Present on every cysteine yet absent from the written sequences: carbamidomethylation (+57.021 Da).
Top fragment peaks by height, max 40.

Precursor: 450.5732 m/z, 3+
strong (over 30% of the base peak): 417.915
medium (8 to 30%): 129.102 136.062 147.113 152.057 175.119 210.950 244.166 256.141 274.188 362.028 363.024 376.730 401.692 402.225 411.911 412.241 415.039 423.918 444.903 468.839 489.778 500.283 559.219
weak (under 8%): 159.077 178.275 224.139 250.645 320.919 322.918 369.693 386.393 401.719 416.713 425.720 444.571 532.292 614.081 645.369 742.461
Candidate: unknown

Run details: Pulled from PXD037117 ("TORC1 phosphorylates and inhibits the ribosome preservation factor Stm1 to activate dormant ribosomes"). The study covers Saccharomyces cerevisiae and Homo sapiens. These spectra were measured on Orbitrap Fusion Lumos.